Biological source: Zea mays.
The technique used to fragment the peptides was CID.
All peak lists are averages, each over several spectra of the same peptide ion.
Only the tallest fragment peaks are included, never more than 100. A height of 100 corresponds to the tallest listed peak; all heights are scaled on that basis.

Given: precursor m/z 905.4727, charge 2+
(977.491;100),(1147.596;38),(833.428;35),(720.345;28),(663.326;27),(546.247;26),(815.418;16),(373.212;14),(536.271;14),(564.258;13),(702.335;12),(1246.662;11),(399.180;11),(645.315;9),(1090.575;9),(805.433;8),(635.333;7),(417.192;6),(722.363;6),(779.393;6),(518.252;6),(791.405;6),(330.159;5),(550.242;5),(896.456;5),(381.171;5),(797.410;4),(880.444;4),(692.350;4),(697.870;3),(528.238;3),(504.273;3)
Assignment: DITSFVGLPTGSVYPTR
Chance of being right: 99%
Modifications: none
Elemental formula: C82H128N20O26
Calculated monoisotopic mass: 1808.9309 Da
Residues the ladder does not order: D1-I2, G11-V13, P15-R17
Peak identities:
977.491	y(9)
1147.596	y(11)
833.428	b(8)
720.345	b(7)
663.326	b(6)
546.247	b(5)-H2O
815.418	b(8)-H2O
373.212	y(3)
536.271	y(4)
564.258	b(5)
702.335	b(7)-H2O
1246.662	y(12)
399.180	b(4)-H2O
645.315	b(6)-H2O
1090.575	y(10)
805.433	a(8)
635.333	a(6)
417.192	b(4)
779.393	y(7)
791.405	y(15)^2
330.159	b(3)
896.456	precursor-H2O^2
880.444	y(8)
692.350	a(7)